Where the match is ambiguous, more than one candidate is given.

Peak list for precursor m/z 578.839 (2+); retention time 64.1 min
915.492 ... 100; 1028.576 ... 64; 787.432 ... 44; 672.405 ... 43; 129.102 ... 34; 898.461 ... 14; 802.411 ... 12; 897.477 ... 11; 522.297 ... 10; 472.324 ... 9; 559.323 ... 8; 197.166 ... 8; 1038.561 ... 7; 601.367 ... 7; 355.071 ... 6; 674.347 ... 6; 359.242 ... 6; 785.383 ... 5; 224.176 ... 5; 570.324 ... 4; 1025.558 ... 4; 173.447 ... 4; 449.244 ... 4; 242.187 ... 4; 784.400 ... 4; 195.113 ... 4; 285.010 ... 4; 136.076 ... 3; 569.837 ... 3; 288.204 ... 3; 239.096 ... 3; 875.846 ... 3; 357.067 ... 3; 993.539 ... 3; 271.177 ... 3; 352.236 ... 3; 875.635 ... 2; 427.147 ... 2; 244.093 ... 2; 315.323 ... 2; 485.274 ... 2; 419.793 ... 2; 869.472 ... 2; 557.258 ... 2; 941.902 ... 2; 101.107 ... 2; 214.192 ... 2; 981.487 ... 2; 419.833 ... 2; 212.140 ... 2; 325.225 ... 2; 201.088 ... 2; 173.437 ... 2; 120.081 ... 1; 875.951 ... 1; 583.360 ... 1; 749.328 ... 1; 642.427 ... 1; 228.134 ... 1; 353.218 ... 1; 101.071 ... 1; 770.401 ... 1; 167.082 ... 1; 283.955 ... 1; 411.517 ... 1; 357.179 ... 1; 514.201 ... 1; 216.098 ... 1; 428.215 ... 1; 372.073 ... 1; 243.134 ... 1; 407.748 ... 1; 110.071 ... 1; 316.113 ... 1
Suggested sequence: KLQDAEIARL, 99%
Monoisotopic mass: 1155.6612 Da | Intensity explained: 68% | Bonds covered: 8 of 9 | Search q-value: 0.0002 | From protein: Protein S100-A6 (S100A6, P06703) | Position in protein: 47-56 | Order not fixed by the main ion series: R9-L10
Interpreted peaks: 915.49 is y(8), 1028.58 is y(9), 787.43 is y(7), 672.41 is y(6), 898.46 is y(8)-NH3, 897.48 is y(8)-H2O, 472.32 is y(4), 601.37 is y(5), 359.24 is y(3), 224.18 is b(2)-H2O, 570.32 is precursor-NH3²⁺, 449.24 is y(8)-H2O²⁺, 242.19 is b(2), 569.84 is precursor-H2O²⁺, 288.20 is y(2), 271.18 is y(2)-NH3, 352.24 is b(3)-H2O, 244.09 is QD internal, 485.27 is b(4), 869.47 is b(8), 101.11 is a(1), 214.19 is a(2), 201.09 is AE internal, 583.36 is y(5)-H2O, 353.22 is b(3)-NH3, 101.07 is imm Q, 770.40 is y(7)-NH3, 357.18 is LQD internal, 216.10 is QD-CO internal, 428.22 is LQDA internal, 243.13 is EI internal, 316.11 is DAE internal

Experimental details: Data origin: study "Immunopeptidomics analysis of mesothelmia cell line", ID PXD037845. Organism: Homo sapiens. The peptides were measured without protease digestion. Analysis was carried out on Orbitrap Fusion.